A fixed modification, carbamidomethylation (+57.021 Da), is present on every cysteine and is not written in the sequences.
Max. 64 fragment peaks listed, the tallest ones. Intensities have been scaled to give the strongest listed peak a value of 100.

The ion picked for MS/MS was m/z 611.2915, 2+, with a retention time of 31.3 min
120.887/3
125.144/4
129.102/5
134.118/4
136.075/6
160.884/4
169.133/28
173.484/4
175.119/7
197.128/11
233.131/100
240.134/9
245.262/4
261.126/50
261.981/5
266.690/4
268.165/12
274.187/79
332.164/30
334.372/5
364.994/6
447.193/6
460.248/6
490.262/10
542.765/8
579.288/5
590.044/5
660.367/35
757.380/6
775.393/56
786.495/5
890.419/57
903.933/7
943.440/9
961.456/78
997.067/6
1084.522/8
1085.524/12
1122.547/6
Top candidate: M[Oxidation]LADN[Deamidated]GITDVR
ID confidence: 99%
Not ruled out: -
Calculated monoisotopic mass: 1220.5707 Da
Precursor mass error: -1.8 ppm
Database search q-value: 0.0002
Protein's organism: Flavobacterium johnsoniae
Measured neutral mass: 1220.568 Da
Order taken from the database: M1-L2, G6-I7, T8-D9
Assigned peaks:
120.887/3 unassigned
125.144/4 unassigned
129.102/5 unassigned
134.118/4 unassigned
136.075/6 unassigned
160.884/4 unassigned
169.133/28 unassigned
173.484/4 unassigned
175.119/7 y1+
197.128/11 b2-CH4SO+
233.131/100 a2+
240.134/9 unassigned
245.262/4 unassigned
261.126/50 b2+
261.981/5 unassigned
266.690/4 unassigned
268.165/12 b3-CH4SO+
274.187/79 y2+
332.164/30 b3+
334.372/5 unassigned
364.994/6 unassigned
447.193/6 b4+
460.248/6 unassigned
490.262/10 y4+
542.765/8 unassigned
579.288/5 unassigned
590.044/5 unassigned
660.367/35 y6+
757.380/6 y7-H2O+
775.393/56 y7+
786.495/5 unassigned
890.419/57 y8+
903.933/7 unassigned
943.440/9 y9-H2O+
961.456/78 y9+
997.067/6 unassigned
1084.522/8 unassigned
1085.524/12 unassigned
1122.547/6 unassigned

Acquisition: The sample was prepared from Flavobacterium johnsoniae UW101. Sample details: strain: UW101; extract: SDS-PAGE gel bands, trypsin digest. Protein cleavage by trypsin. Acquired on Orbitrap Fusion Lumos.